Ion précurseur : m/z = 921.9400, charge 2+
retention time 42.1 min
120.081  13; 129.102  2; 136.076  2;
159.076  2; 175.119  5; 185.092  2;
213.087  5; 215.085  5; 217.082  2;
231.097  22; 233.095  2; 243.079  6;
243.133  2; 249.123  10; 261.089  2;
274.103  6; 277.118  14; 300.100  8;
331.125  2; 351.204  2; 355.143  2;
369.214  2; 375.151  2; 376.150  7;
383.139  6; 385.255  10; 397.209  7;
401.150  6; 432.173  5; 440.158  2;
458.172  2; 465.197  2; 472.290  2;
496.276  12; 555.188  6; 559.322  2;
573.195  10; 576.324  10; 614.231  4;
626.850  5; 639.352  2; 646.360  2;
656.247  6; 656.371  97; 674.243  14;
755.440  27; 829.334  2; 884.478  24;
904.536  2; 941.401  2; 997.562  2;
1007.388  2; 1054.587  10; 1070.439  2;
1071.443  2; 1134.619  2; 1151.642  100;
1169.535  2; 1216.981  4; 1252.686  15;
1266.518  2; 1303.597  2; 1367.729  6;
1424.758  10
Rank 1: (ac)-SMGTGDTPGLEVPSSPLR
Conf.: probable
Could also be: none
Modifications: acetylation on the N-terminus
Precursor mass error: -9.5 ppm
Explained intensity: 76%
Cleavages seen: 14 of 17
Neutral mass: 1841.865 Da
Annotated peaks: y(11) (1151.64) | y(6) (656.37) | y(7) (755.44) | y(8) (884.48) | y(12) (1252.69) | b(7)-H2O (674.24) | int(PGLEV) (496.28) | b(6)-H2O (573.20) | y(10) (1054.59) | y(11)^2+ (576.32) | y(14) (1424.76) | y(3) (385.26) | b(3)-H2O (300.10) | int(PGLE) (397.21) | int(TGD) (274.10) | y(13) (1367.73) | b(2)-H2O (243.08) | b(4)-H2O (401.15) | y(1) (175.12) | y(12)^2+ (626.85) | int(PS) (185.09) | y(9) (997.56) | int(LE) (243.13) | y(4) (472.29) | a(2) (233.10) | b(10)-H2O (941.40) | int(GTGD) (331.13) | int(GT) (159.08) | b(11)-H2O M+1 (1071.44) | int(DT) (217.08) | b(5)-H2O (458.17) | y(6)-NH3 (639.35) | int(TPGL) (369.21) | b(2) (261.09) | y(5) (559.32) | y(11)-NH3 (1134.62) | int(TGDT) (375.15) | b(11)-H2O (1070.44)

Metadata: Sampled organism(s): Homo sapiens. Proteins were digested with trypsin. Which fragmentation method? HCD.